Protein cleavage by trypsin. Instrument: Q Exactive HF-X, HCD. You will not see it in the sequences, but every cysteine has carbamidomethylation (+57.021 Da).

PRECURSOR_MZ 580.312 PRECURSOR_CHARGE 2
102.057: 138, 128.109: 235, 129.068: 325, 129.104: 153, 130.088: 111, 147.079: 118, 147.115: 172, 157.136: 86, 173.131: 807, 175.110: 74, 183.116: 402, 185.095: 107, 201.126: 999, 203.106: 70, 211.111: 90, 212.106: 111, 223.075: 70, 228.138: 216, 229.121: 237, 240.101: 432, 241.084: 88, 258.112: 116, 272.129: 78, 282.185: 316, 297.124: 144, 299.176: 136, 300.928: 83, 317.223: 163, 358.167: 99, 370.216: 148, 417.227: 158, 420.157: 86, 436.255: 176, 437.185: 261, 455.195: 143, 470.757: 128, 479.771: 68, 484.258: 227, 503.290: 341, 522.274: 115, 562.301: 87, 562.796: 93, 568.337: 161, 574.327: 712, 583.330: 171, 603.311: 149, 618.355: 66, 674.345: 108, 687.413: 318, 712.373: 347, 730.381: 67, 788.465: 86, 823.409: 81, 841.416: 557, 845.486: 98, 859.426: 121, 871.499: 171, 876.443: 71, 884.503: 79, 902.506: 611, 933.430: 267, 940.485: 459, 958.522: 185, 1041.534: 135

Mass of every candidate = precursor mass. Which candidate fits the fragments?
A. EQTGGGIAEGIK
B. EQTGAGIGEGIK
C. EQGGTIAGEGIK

C (EQGGTIAGEGIK).

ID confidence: 99%
Assignments: y1 at 147.115 | y3 at 317.223 | y5 at 503.290 | y6 at 574.327 | y7 at 687.413 | y8 at 788.465 | y9 at 845.486 | y10 at 902.506 | b2 at 258.112 | y1-H2O at 129.104 | y1-NH3 at 130.088 | y10-H2O at 884.503 | b2-H2O at 240.101 | b2-NH3 at 241.084 | b3-H2O at 297.124 | b5-H2O at 455.195 | a1 at 102.057
Probable second peptide in the scan: EVSGDAWGQGR [z=2] - b2 at 229.121 | y4 at 417.227 | y5 at 603.311 | y6 at 674.345 | y9 at 933.430